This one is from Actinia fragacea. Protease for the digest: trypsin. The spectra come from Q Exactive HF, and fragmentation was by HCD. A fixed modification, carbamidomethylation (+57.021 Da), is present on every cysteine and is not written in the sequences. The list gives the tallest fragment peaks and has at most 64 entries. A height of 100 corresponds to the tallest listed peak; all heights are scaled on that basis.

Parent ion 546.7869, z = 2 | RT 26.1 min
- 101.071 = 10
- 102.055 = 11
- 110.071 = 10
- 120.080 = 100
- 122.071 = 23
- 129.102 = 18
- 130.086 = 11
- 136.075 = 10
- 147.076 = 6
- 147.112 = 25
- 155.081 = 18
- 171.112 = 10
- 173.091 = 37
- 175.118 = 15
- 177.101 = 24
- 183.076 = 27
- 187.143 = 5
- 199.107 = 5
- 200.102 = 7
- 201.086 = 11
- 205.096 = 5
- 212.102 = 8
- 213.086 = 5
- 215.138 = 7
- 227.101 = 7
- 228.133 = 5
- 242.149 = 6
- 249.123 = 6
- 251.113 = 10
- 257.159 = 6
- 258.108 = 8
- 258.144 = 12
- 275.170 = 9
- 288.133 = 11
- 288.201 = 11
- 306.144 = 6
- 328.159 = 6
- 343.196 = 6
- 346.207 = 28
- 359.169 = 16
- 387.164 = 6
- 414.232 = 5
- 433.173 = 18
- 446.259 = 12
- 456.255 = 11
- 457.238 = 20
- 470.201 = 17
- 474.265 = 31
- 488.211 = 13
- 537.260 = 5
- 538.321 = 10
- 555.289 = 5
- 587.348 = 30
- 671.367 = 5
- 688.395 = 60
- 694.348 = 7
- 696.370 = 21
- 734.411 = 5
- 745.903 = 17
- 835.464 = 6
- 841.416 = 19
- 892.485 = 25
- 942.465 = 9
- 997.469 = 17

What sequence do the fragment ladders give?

The precursor appears at m/z 546.7869 with charge 2+; its neutral mass is 1091.559 Da.

Series: y; read from: C-terminus; start: water plus a proton (19.018):
y1 147.112: +128.094 = K
y2 275.170: +128.058 = Q
y3 346.207: +71.037 = A
y4 474.265: +128.058 = Q
y5 587.348: +113.083 = L/I
y6 688.395: +101.047 = T
y7 835.464: +147.069 = F
y8 892.485: +57.021 = G
Step from the final y ion to the whole peptide (MH+): 200.08 = a gap that could be A + E

b series, reading in from the N-terminus, initial value a proton (1.007):
b2 201.086: +200.079 = a gap that could be A + E
b3 258.108: +57.022 = G

Partial sequence: <gap 200.079>GFTLQAQK. Any L could be I.

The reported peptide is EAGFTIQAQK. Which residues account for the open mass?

200.079: EA, 200.080 by calculation
Its calculated mass is 1091.561 Da, and the precursor gives 1091.559.

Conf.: very high
Marked peaks: y1 147.11; y2 275.17; y3 346.21; y4 474.27; y5 587.35; y6 688.40; y7 835.46; y8 892.49; b2 201.09; b3 258.11; y1-H2O 129.10; y1-NH3 130.09; y2-H2O 257.16; y2-NH3 258.14; y4-H2O 456.26; y4-NH3 457.24; y6-NH3 671.37; b2-H2O 183.08; b4-H2O 387.16; b5-H2O 488.21; a1 102.06; a2 173.09; int(GF-CO) 177.10; int(TI-CO) 187.14; int(QA) 200.10; int(GF) 205.10; int(TI) 215.14; int(IQ) 242.15; int(FT) 249.12; int(GFT-H2O) 288.13; int(GFT) 306.14; int(QAQ) 328.16; int(TIQ) 343.20; int(TIQA) 414.23; Q immonium 101.07; F immonium 120.08